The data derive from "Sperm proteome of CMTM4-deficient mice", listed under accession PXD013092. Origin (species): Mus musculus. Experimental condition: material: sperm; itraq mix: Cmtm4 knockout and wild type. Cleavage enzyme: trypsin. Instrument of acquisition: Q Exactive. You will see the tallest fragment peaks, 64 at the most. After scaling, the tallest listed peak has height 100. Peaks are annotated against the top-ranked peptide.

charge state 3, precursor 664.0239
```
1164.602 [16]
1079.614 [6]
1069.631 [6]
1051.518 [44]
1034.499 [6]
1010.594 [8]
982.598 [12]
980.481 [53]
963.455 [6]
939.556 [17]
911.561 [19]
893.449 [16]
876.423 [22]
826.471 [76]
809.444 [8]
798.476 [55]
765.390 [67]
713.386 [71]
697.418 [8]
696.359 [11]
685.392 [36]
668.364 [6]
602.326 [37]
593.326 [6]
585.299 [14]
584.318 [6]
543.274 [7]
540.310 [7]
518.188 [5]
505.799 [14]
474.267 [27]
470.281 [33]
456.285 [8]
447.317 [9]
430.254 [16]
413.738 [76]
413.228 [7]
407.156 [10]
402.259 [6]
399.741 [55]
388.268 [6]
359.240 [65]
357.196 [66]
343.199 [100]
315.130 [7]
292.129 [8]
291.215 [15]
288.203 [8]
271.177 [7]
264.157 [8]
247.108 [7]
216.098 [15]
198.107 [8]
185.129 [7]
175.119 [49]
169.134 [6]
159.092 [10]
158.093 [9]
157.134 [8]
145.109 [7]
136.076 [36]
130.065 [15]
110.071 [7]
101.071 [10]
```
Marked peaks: 175.119 -> y1 +R, 288.203 -> y2 +I, 359.240 -> y3 +A, 474.267 -> y4 +D, 602.326 -> y5 +Q, 765.390 -> y6 +Y, 893.449 -> y7 +Q, 980.481 -> y8 +S, 1051.518 -> y9 +A, 1164.602 -> y10 +L, 430.254 -> b2 +[iTRAQ4plex]-RE, 264.157 -> b3 2+ +P, 713.386 -> b4 +W, 357.196 -> b4 2+, 826.471 -> b5 +L, 413.738 -> b5 2+, 939.556 -> b6 +L, 470.281 -> b6 2+, 1010.594 -> b7 +A, 505.799 -> b7 2+, 158.093 -> y1-NH3, 271.177 -> y2-NH3, 584.318 -> y5-H2O, 585.299 -> y5-NH3, 876.423 -> y7-NH3, 963.455 -> y8-NH3, 1034.499 -> y9-NH3, 413.228 -> b2-NH3, 696.359 -> b4-NH3, 809.444 -> b5-NH3, 1079.614 -> b8-H2O, 540.310 -> b8-H2O 2+, 402.259 -> a2, 685.392 -> a4, 798.476 -> a5, 911.561 -> a6, 982.598 -> a7, 157.134 -> internal LA-CO, 185.129 -> internal LA, 216.098 -> internal SQ, 292.129 -> internal QY, 315.130 -> internal QDA, 407.156 -> internal YQD, 101.071 -> Imm-Q, 136.076 -> Imm-Y, 159.092 -> Imm-W, 145.109 -> intact tag
Top hit: [iTRAQ4plex]-REPWLLASQYQDAIR, high
Explained intensity: 80%; Cleavages seen: 13 of 14; Source protein: Neutral alpha-glucosidase AB (Ganab, Q8BHN3); Residues: 684-698; Precursor neutral mass: 1989.050 Da; Residues whose order the peaks leave open: R1-E2